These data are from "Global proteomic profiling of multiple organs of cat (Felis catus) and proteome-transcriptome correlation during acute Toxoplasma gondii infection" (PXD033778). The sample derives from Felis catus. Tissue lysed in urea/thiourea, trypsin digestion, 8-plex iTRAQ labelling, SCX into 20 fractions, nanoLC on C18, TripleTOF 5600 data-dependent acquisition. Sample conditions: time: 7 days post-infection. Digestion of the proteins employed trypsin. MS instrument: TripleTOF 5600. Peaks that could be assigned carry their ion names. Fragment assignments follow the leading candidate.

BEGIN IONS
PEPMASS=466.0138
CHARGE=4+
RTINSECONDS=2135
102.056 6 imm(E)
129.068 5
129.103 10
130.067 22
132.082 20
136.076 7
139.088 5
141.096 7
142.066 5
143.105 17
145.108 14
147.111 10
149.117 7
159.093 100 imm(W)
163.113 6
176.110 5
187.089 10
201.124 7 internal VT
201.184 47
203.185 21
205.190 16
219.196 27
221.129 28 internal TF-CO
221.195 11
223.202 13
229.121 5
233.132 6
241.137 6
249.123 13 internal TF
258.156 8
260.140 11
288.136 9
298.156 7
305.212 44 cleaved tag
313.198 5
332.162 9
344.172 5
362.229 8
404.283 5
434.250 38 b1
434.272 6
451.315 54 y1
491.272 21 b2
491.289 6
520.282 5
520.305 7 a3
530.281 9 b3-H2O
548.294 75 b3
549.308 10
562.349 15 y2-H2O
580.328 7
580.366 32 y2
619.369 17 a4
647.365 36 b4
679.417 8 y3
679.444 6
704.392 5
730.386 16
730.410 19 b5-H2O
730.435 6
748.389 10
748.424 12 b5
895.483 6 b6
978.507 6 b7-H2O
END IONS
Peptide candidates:
- (itraq8)-EGGVTFTWVEK(itraq8): 0.99
Calculated monoisotopic mass: 1860.0243 Da | Precursor mass error: +1.0 ppm | Intensity explained: 55% | Cleavages seen: 9 of 10 | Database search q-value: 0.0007 | Protein match: Signal transducer and activator of transcription (STAT3, A0ABI7ZCK2) | Position in protein: 616-626 | Taxon: Felis catus | Observed mass: 1860.026 Da | Residues whose order the peaks leave open: T7-W8